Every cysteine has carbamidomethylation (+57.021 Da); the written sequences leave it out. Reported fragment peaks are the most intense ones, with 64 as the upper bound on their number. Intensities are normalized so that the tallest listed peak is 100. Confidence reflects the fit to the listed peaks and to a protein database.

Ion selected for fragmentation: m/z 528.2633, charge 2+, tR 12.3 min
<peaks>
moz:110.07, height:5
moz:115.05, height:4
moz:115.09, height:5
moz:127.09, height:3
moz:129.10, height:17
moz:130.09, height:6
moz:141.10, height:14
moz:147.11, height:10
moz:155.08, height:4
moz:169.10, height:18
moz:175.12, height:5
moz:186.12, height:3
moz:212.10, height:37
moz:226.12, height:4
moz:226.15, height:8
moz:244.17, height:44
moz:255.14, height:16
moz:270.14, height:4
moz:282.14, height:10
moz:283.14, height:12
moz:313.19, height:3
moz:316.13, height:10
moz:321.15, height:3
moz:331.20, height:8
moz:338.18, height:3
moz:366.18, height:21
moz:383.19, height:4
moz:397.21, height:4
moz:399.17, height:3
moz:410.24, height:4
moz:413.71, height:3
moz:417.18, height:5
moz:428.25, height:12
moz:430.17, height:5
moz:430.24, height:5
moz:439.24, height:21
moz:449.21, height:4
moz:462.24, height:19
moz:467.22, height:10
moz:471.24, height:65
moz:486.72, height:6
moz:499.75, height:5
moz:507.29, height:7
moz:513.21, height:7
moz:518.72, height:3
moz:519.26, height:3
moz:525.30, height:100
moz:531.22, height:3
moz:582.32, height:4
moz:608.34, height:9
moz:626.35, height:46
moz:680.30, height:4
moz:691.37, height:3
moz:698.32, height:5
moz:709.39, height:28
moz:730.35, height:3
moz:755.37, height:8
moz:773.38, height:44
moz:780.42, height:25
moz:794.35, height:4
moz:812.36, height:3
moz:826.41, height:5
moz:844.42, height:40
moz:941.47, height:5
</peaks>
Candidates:
* GGPAM[+15.9949]TPPSPK - 0.99
Mods: oxidation on M5
Error: +0.3 ppm
Intensity explained: 91%
Bonds covered: 10 of 10
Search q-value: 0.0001
Source protein: Nascent polypeptide-associated complex subunit alpha, muscle-specific form (NACA, E9PAV3)
Location: 1380-1390
Species: Homo sapiens
Neutral mass: 1054.512 Da
Labelled peaks:
115.05 b2+
127.09 int(GP-CO)
129.10 y1-H2O+
130.09 y1-NH3+
141.10 int(PA-CO)
147.11 y1+
155.08 int(GP)
169.10 int(PA)
212.10 b3+
226.12 int(GPA)
226.15 y2-H2O+
244.17 y2+
255.14 a4+
282.14 int(PPS)
283.14 b4+
313.19 y3-H2O+
316.13 int(PAM[+15.9949])
331.20 y3+
366.18 b5-CH4SO+
383.19 int(TPPS)
410.24 y4-H2O+
413.71 y8-H2O++
417.18 int(PAM[+15.9949]T)
428.25 y4+
430.17 b5+
439.24 y9-CH4SO++
462.24 y9-H2O++
467.22 b6-CH4SO+
471.24 y9++
499.75 y10++
507.29 y5-H2O+
513.21 b6-H2O+
519.26 precursor-H2O++
525.30 y5+
531.22 b6+
608.34 y6-H2O+
626.35 y6+
709.39 y7-CH4SO+
755.37 y7-H2O+
773.38 y7+
780.42 y8-CH4SO+
794.35 b9-H2O+
812.36 b9+
826.41 y8-H2O+
844.42 y8+
941.47 y9+

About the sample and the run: Sample source (organism): Homo sapiens. Digested with trypsin. Data were collected with HCD fragmentation on Q Exactive.